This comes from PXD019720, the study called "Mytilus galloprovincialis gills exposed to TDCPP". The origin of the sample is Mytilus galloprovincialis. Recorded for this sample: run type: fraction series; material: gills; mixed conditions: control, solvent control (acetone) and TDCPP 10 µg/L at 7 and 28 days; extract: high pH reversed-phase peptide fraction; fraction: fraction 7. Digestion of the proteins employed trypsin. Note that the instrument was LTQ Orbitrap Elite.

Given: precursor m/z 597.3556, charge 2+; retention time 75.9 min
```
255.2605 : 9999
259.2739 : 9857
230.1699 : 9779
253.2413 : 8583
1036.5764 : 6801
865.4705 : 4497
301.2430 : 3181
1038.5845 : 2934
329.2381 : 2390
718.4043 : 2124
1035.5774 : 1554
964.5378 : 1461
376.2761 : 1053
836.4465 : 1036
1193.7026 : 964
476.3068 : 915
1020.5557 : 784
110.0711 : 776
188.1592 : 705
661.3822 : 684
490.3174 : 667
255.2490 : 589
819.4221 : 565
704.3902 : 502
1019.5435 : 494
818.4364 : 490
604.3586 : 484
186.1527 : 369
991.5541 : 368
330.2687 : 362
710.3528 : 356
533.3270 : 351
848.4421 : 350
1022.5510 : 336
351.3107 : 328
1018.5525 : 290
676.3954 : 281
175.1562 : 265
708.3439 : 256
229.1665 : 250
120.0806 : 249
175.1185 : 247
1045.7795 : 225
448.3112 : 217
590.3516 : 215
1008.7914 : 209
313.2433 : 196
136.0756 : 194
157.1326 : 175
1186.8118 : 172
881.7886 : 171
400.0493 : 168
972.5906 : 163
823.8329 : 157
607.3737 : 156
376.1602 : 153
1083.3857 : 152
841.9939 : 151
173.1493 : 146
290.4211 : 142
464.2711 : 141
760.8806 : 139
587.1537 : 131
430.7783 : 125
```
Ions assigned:
- y1 +K[+229.1629], 376.28
- y2 +N, 490.32
- y3 +N, 604.36
- y4 +G, 661.38
- y5 +G, 718.40
- y6 +F, 865.47
- b1 +[+229.1629]-V, 329.24
- b2 +F, 476.31
- b3 +G, 533.33
- b4 +G, 590.35
- b5 +N, 704.39
- b6 +N, 818.44
- y6-NH3, 848.44
- a1, 301.24
- a2, 448.31
- a5, 676.40
- prec, 1193.70
- int(FGGN), 376.16
- F immonium, 120.08
- cleaved tag, 230.17
Top candidate: [+229.1629]-VFGGNNK[+229.1629] (99%)
Modifications: a TMT 6/10/11-plex tag on the N-terminus and a TMT 6/10/11-plex tag on K7
Calculated monoisotopic mass: 1192.6970 Da
Bond coverage: 6 of 6
Species: Mytilus galloprovincialis
Order not fixed by the main ion series: none